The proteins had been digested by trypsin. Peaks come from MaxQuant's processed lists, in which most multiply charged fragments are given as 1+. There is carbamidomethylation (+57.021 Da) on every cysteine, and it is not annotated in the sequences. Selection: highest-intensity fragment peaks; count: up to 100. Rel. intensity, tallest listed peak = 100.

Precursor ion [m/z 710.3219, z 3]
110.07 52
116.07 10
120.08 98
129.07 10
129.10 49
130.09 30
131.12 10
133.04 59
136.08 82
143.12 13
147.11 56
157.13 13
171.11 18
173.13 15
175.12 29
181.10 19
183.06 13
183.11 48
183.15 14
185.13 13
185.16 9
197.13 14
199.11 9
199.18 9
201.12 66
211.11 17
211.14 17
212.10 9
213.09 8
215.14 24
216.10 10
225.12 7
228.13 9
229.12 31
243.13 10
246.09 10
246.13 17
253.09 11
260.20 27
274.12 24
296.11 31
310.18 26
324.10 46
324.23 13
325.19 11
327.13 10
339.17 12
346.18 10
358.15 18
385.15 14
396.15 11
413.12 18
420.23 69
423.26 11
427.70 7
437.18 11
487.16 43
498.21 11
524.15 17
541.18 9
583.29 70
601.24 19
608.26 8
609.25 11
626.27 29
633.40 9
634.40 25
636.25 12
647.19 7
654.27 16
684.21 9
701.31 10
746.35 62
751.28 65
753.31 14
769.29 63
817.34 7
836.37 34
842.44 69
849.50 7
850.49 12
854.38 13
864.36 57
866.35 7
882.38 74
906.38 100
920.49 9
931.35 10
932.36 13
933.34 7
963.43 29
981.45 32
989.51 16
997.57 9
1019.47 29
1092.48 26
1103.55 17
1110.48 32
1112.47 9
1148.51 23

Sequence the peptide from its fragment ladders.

Charge 3+ and m/z 710.3219 put the neutral mass of the precursor at 2127.944 Da.

The y ladder begins at 19.018 (water plus a proton) and is read from the C-terminus:
y1 147.11: +128.09 = K
y2 260.20: +113.09 = L/I
y3 420.23: +160.03 = C(+57.02)
y4 583.29: +163.06 = Y
y5 746.35: +163.06 = Y
y6 906.38: +160.03 = C(+57.02)
y7 1019.47: +113.09 = L/I
y8 1148.51: +129.04 = E
Delta (MH+ - last y): 980.44 = a gap, not read here

b series, read from the N-terminus, beginning at a proton (1.007):
b2 229.12: +228.11 = a gap that fits D + L/I, or E + V, or M + P (order open)
b? 654.27: +425.15 = a gap, not read here
b? 769.29: +115.02 = D
b? 882.38: +113.09 = L/I
b? 981.45: +99.07 = V
b? 1110.48: +129.03 = E

Combined: (228.11 Da)(425.15 Da)DLVELCYYCLK. These steps give only the mass of each gap. Any L could be I.

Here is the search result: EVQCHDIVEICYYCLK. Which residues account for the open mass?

228.11: EV, 228.111 by calculation
425.15: QC(cam)H, 425.148 by calculation
The peptide's calculated mass is 2127.943 Da.

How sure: firm
Fragment assignments:
mz,ion
906.38,y6
136.08,immonium Y
882.38,b7
583.29,y4
420.23,y3
201.12,a2
751.28,b6-H2O
769.29,b6
746.35,y5
133.04,immonium C(cam)
864.36,b7-H2O
147.11,y1
110.07,immonium H
129.10,y1-H2O
324.10,int(CY)
487.16,int(CYY)
1110.48,b9
981.45,b8
229.12,b2
296.11,int(CY-CO)
130.09,y1-NH3
1019.47,y7
963.43,b8-H2O
626.27,a5
260.20,y2
1092.48,b9-H2O
274.12,int(IC)
215.14,int(EI-CO)
1148.51,y8
413.12,int(CHD)
246.13,int(IC-CO)
211.11,b2-H2O
654.27,b5
385.15,b6(2+)
854.38,a7
339.17,b3-H2O
253.09,int(HD)
437.18,int(ICY)
327.13,int(YY)
243.13,int(EI)
541.18,int(QCHD)
228.13,int(VQ)
647.19,int(CYYC)
225.12,int(EI-H2O)